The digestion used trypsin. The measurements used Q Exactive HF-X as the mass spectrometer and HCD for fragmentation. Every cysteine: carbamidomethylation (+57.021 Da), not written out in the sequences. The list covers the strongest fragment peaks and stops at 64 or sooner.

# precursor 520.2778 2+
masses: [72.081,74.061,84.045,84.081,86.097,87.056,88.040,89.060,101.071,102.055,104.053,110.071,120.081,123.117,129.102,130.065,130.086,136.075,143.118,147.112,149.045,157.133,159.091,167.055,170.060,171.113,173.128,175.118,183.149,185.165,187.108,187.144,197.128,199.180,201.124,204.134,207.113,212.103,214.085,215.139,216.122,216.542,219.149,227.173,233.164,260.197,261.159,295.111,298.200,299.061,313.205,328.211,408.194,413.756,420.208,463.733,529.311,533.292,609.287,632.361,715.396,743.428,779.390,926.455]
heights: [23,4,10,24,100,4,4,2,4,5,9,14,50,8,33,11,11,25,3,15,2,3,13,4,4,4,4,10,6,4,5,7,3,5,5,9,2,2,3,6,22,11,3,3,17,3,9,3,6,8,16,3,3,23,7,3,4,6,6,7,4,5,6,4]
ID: IFM(+15.99)VITDGK, 99%
PTMs: oxidation on M3 | Calculated monoisotopic mass: 1038.5420 Da | Mass error: -0.9 ppm | Share of listed intensity explained: 58% | Bonds covered: 7 of 8 | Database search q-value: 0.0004 | Measured neutral mass: 1038.541 Da | Order taken from the database: T6-D7
Annotation: imm(V) (72.081) | imm(T) (74.061) | imm(K-NH3) (84.081) | imm(L/I) (86.097) | imm(D) (88.040) | imm(M) (104.053) | imm(F) (120.081) | y1-H2O+ (129.102) | y1-NH3+ (130.086) | y1+ (147.112) | y2-NH3+ (187.108) | int. IT-CO (187.144) | int. IT-H2O (197.128) | y2+ (204.134) | int. IT (215.139) | a2+ (233.164) | b2+ (261.159) | int. FM(+15.99) (295.111) | b3+ (408.194) | y4+ (420.208) | y8++ (463.733) | y5+ (533.292) | y6+ (632.361) | y7-CH4SO+ (715.396) | y7+ (779.390) | y8+ (926.455)